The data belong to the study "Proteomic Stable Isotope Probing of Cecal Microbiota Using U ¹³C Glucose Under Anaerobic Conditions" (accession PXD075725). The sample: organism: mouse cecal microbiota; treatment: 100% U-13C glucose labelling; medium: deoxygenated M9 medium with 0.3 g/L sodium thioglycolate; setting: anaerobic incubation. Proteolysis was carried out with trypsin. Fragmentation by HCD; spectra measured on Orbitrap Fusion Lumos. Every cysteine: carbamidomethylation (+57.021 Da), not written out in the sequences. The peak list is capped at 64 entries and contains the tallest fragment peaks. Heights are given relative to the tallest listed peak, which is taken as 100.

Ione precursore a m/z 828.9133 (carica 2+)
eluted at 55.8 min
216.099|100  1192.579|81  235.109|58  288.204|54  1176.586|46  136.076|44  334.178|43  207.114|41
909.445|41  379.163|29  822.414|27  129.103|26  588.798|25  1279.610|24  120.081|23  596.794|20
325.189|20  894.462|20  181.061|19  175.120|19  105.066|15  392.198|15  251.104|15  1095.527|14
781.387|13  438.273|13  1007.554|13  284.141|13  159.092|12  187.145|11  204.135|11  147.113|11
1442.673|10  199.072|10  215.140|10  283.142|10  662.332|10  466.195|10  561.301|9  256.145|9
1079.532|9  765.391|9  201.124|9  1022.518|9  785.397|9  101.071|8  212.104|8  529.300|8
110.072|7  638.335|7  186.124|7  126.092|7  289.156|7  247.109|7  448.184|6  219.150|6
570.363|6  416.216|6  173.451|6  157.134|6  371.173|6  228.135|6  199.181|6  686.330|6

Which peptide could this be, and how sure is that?
AYVFPGQGAQFVGMGK
Confidence: confident
Alternative assignments: none found

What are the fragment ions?
101.071 [imm Q]; 120.081 [imm F]; 129.103 [y1-H2O]; 136.076 [imm Y]; 147.113 [y1]; 186.124 [y2-H2O]; 204.135 [y2]; 207.114 [a2]; 235.109 [b2]; 283.142 [internal-PGQ]; 334.178 [b3]; 392.198 [y4]; 588.798 [y12 2+]; 638.335 [y6]; 662.332 [y13 2+]; 894.462 [y9]; 1022.518 [y10]; 1079.532 [y11]; 1176.586 [y12]
Likely co-fragmented peptide: SQYSPWSGGFGTDLR, 2+, precursor 829.38. Ions: 175.120 [y1]; 216.099 [b2]; 288.204 [y2]; 379.163 [b3]; 466.195 [b4]; 561.301 [y5]; 765.391 [y7]; 822.414 [y8]; 909.445 [y9]; 1095.527 [y10]; 1192.579 [y11]; 1279.610 [y12]; 1442.673 [y13]